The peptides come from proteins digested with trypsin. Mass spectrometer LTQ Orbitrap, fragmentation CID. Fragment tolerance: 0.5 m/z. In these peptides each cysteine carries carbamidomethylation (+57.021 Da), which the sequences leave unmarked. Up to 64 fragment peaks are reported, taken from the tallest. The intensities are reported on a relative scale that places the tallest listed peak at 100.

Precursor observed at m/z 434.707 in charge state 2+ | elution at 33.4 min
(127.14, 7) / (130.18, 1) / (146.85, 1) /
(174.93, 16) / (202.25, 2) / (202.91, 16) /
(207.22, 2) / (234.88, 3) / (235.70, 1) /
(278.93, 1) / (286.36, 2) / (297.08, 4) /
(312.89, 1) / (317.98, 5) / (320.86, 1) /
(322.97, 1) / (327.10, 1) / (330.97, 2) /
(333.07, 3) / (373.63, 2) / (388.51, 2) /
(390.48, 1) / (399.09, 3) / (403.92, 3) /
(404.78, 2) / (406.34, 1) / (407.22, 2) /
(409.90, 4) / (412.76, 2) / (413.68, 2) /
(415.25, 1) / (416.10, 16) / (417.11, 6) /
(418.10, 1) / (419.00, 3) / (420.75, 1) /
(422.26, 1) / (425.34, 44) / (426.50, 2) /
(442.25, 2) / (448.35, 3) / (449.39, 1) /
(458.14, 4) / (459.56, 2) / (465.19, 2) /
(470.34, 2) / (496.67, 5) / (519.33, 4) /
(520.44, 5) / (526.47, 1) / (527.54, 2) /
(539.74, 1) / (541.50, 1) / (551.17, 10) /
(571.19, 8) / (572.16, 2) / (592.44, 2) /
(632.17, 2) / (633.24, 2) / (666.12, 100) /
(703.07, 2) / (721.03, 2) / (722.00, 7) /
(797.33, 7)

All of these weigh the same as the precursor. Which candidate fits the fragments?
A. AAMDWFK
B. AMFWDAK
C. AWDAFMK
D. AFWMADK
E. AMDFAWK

E
How many b and y ions match? 4 for A, 8 for B, 7 for C, 6 for D and 11 for E.

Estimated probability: 99%
What each peak is: 666.12 (y5), 425.34 (precursor-H2O++), 174.93 (a2), 202.91 (b2), 551.17 (y4), 722.00 (b6), 797.33 (y6), 317.98 (b3), 403.92 (y3), 333.07 (y2), 399.09 (y6++)